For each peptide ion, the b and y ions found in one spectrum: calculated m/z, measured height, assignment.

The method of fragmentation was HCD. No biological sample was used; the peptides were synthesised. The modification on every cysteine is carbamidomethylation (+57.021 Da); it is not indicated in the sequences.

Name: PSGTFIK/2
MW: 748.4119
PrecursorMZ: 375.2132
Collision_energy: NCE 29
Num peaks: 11
147.113 26 y1
185.092 9 b2
242.114 3 b3
260.197 10 y2
343.161 6 b4
407.265 5 y3
490.230 16 b5
508.313 2 y4
565.334 24 y5
603.314 3 b6
652.366 100 y6

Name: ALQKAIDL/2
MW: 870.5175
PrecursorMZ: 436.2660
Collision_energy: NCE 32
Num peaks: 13
132.102 100 y1
185.128 35 b2
247.129 38 y2
313.187 12 b3
344.205 3 y6(2+)
360.213 3 y3
400.747 3 y7(2+)
441.282 23 b4
512.319 32 b5
559.345 24 y5
625.403 10 b6
687.404 21 y6
740.430 14 b7

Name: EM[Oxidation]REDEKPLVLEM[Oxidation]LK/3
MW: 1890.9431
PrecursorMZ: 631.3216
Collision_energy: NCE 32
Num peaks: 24
147.113 19 y1
260.197 9 y2
277.085 6 b2
407.232 16 y3
433.186 4 b3
467.700 7 b7(2+)
479.786 100 y8(2+)
516.227 17 b8(2+)
536.275 24 y4
543.833 7 y9(2+)
562.229 4 b4
572.769 9 b9(2+)
622.303 7 b10(2+)
649.359 62 y5
665.868 2 y11(2+)
677.256 55 b5
678.845 4 b11(2+)
748.427 86 y6
806.299 46 b6
816.884 3 b13(2+)
861.511 33 y7
873.426 2 b14(2+)
934.393 47 b7
958.564 70 y8

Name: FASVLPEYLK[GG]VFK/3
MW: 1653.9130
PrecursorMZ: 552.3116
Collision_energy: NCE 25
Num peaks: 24
147.113 9 y1
219.113 41 b2
294.181 13 y2
306.145 6 b3
318.197 2 y4(2+)
374.739 7 y5(2+)
393.250 11 y3
405.213 6 b4
456.271 12 y6(2+)
518.297 14 b5
569.319 100 y8(2+)
615.350 3 b6
625.861 40 y9(2+)
635.388 26 y4
675.395 2 y10(2+)
718.911 32 y11(2+)
744.393 9 b7
748.472 18 y5
754.430 10 y12(2+)
907.456 5 b8
911.535 14 y6
1040.578 4 y7
1137.630 30 y8
1250.714 2 y9

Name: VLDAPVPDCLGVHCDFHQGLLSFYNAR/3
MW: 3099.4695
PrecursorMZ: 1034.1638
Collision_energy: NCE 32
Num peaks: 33
175.119 18 y1
213.160 41 b2
246.156 9 y2
328.187 100 b3
360.199 5 y3
399.224 25 b4
496.277 25 b5
523.262 14 y4
595.345 9 b6
653.339 7 y11(2+)
670.331 11 y5
726.873 2 y12(2+)
757.363 30 y6
784.386 2 y13(2+)
864.402 7 y14(2+)
870.447 25 y7
932.931 25 y15(2+)
983.531 9 y8
1010.976 16 y17(2+)
1040.552 41 y9
1067.518 2 y18(2+)
1147.533 20 y19(2+)
1168.611 32 y10
1205.047 5 y20(2+)
1253.573 84 y21(2+)
1303.107 5 y22(2+)
1351.634 25 y23(2+)
1387.152 5 y24(2+)
1444.666 5 y25(2+)
1452.738 16 y12
1567.765 7 y13
1727.796 9 y14
1864.855 9 y15

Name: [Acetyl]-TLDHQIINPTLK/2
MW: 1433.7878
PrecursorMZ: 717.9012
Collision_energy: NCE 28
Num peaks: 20
147.113 74 y1
260.197 58 y2
361.245 11 y3
458.297 98 y4
509.235 47 b4
532.317 100 y9(2+)
572.340 51 y5
588.306 15 b10(2+)
589.830 41 y10(2+)
637.294 92 b5
644.848 12 b11(2+)
646.372 44 y11(2+)
685.424 50 y6
750.378 77 b6
798.508 68 y7
863.462 80 b7
926.567 47 y8
977.505 98 b8
1063.626 22 y9
1178.653 13 y10

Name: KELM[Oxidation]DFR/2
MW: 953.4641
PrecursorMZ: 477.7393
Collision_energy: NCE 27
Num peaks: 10
175.119 5 y1
258.145 3 b2
322.187 100 y2
349.171 1 y5(2+)
371.229 3 b3
584.250 6 y4
633.291 44 b5
697.334 24 y5
780.360 1 b6
826.376 28 y6

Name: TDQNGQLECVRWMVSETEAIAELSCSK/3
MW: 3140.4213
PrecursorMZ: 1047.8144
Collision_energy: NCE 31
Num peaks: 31
147.113 4 y1
217.082 8 b2
234.145 6 y2
345.140 7 b3
394.175 10 y3
459.183 2 b4
481.208 18 y4
516.205 4 b5
594.292 14 y5
644.263 6 b6
723.334 13 y6
744.338 5 b12(2+)
757.348 2 b7
794.371 32 y7
809.859 2 b13(2+)
907.455 15 y8
978.492 16 y9
998.977 9 y17(2+)
1048.511 100 y18(2+)
1107.535 10 y10
1128.526 12 y19(2+)
1193.048 10 y20(2+)
1208.583 12 y11
1249.590 16 y21(2+)
1301.590 2 b11
1313.619 2 y22(2+)
1337.625 5 y12
1342.130 8 y23(2+)
1399.151 6 y24(2+)
1424.657 11 y13
1523.726 2 y14